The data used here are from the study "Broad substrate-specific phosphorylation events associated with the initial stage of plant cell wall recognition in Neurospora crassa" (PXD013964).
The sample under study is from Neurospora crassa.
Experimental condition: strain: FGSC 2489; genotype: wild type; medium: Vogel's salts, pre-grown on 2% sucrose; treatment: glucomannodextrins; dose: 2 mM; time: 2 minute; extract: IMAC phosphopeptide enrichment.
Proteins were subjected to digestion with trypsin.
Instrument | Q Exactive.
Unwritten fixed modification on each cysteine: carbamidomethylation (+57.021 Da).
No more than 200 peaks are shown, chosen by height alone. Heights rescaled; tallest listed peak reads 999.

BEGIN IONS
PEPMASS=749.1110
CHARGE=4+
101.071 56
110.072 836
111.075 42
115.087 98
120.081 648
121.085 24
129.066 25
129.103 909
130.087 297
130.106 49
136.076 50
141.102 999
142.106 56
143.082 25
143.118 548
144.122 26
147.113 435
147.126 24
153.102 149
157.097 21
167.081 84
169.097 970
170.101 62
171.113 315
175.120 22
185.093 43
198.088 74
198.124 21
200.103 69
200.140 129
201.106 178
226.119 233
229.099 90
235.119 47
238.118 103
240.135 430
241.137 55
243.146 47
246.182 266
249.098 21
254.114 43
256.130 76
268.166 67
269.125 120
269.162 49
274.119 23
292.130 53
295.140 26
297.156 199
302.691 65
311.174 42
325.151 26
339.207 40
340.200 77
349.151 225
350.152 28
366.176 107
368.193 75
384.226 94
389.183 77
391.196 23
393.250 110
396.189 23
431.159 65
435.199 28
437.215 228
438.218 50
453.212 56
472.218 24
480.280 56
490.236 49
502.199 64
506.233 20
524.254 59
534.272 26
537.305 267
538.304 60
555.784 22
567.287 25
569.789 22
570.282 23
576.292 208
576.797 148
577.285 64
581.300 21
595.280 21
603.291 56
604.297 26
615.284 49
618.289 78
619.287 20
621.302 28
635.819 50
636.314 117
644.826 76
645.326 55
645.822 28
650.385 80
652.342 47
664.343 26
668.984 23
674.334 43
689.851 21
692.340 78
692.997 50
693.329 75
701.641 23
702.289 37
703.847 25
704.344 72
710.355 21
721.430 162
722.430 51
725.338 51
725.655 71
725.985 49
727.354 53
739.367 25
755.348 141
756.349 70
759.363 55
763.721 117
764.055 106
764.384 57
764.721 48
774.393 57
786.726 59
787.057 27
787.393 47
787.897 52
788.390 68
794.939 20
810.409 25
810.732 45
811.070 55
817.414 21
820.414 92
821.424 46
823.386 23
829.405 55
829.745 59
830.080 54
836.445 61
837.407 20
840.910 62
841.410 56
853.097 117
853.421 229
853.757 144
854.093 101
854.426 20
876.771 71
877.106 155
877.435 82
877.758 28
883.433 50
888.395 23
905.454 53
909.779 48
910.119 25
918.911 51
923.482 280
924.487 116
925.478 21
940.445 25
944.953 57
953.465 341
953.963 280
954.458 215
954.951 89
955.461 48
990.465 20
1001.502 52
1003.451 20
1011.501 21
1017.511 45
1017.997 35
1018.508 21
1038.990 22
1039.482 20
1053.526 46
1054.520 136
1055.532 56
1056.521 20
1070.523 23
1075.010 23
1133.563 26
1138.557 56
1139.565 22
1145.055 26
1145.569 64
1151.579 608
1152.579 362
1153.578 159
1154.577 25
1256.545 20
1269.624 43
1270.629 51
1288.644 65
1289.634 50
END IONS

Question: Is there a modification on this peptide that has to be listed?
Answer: Yes. Reportable: phosphorylation on S8.

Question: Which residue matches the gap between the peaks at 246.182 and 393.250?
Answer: Between the peaks lies a gap of 147.068, matching phenylalanine (F), for which the residue mass is 147.068.

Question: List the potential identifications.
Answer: VAPAAGAS[+79.9663]PSAKPQYTQHPMSDAIGSFVK
Probability: 0.90
Not ruled out: VAPAAGASPS[+79.9663]AKPQYTQHPMSDAIGSFVK (confidence 0.10)

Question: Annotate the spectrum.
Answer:
147.11: y1 +K
246.18: y2 +V
393.25: y3 +F
480.28: y4 +S
537.31: y5 +G
650.39: y6 +I
721.43: y7 +A
836.45: y8 +D
923.48: y9 +S
1054.52: y10 +M
1151.58: y11 +P
576.29: y11++
1288.64: y12 +H
644.83: y12++
759.36: y14++ +TQ
840.91: y15++ +Y
953.47: y17++ +PQ
1017.51: y18++ +K
1145.06: y21++ +PSA
763.72: y21+++
171.11: b2 +VA
268.17: b3 +P
339.21: b4 +A
129.10: y1-H2O
130.09: y1-NH3
1133.56: y11-H2O
567.29: y11-H2O++
1270.63: y12-H2O
635.82: y12-H2O++
636.31: y12-NH3++
944.95: y17-NH3++
153.10: b2-H2O
1070.52: b12-H2O
689.85: b15-H3PO4++
143.12: a2
115.09: internal AA-CO
129.07: internal AG
141.10: internal AP-CO
143.08: internal AA
157.10: internal PS-CO
167.08: internal PS-H2O
169.10: internal AP
185.09: internal PS
198.12: internal PQ-CO
200.10: internal AAG
200.14: internal AK
201.11: internal PM-CO
226.12: internal PQ
229.10: internal PM
235.12: internal HP
238.12: internal PSA-H2O
240.14: internal APA
256.13: internal PSA
292.13: internal QY
297.16: internal PAAG
311.17: internal APAA
368.19: internal PAAGA
384.23: internal PSAK
389.18: internal PQY
391.20: internal GSFV
431.16: internal PMSD
502.20: internal PMSDA
615.28: internal PMSDAI
618.29: internal PQYTQ
755.35: internal PQYTQH
101.07: Q immonium
110.07: H immonium
120.08: F immonium
136.08: Y immonium
111.08: H immonium isotope
121.09: F immonium isotope
130.11: y1-H2O isotope
142.11: internal AP-CO isotope
144.12: a2 isotope
170.10: internal AP isotope
241.14: internal APA isotope
538.30: y5 isotope
576.80: y11++ isotope
619.29: internal PQYTQ isotope
645.33: y12++ isotope
645.82: y12++ 2nd isotope
722.43: y7 isotope
756.35: internal PQYTQH isotope
764.06: y21+++ isotope
764.38: y21+++ 2nd isotope
764.72: y21+++ 3rd isotope
841.41: y15++ isotope
924.49: y9 isotope
953.96: y17++ isotope
954.46: y17++ 2nd isotope
1055.53: y10 isotope
1152.58: y11 isotope
1153.58: y11 2nd isotope
1154.58: y11 3rd isotope

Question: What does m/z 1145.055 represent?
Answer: The ion y21++ accounts for m/z 1145.055: the last 21 residues (PSAKPQYTQHPMSDAIGSFVK), charge 2+.